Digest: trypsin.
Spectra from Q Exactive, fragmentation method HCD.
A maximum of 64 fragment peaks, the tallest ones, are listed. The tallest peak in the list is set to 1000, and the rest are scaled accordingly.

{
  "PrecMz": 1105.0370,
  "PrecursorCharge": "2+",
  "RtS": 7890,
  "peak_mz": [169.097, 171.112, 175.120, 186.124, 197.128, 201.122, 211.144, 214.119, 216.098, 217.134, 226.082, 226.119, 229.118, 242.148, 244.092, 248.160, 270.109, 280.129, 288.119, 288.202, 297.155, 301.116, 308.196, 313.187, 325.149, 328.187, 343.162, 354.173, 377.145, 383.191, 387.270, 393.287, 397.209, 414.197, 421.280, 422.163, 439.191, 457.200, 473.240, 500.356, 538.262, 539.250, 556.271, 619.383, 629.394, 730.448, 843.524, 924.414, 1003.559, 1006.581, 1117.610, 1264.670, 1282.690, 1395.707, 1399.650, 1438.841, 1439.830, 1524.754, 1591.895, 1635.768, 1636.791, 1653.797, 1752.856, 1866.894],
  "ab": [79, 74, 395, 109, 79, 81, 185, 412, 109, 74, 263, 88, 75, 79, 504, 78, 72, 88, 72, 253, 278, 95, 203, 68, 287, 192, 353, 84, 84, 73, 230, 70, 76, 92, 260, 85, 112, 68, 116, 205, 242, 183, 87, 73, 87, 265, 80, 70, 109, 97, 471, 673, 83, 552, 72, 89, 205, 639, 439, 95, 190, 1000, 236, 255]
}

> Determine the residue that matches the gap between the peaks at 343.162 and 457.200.
The residue matching the gap of 114.038 is asparagine (N), residue mass 114.043.

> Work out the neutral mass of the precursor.
That works out to 2208.059 Da: (m/z − 1.00728) × 2.

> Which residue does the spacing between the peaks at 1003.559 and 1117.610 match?
The peaks are 114.051 apart, matching asparagine (N) with residue mass 114.043.

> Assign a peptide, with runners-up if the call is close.
ENVNVEEMFNC[+57.0215]ITELVLR (confidence 0.99)

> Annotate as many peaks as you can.
y1 175.120
int(NV-CO) 186.124
int(VE-CO) 201.122
int(NV) 214.119
a2 216.098
b2-H2O 226.082
int(VE) 229.118
b2 244.092
y2 288.202
int(VNV) 313.187
b3-H2O 325.149
b3 343.162
y3 387.270
b4-H2O 439.191
b4 457.200
y4 500.356
b5-H2O 538.262
b5-NH3 539.250
b5 556.271
y5 629.394
y6 730.448
y7 843.524
y8 1003.559
y9 1117.610
y10 1264.670
y11 1395.707
y12 1524.754
y13-H2O 1635.768
y13-NH3 1636.791
y13 1653.797
y14 1752.856
y15 1866.894

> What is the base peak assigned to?
Ion y13 is the peak at m/z 1653.797: the last 13 residues (EEMFNCITELVLR), charge 1+.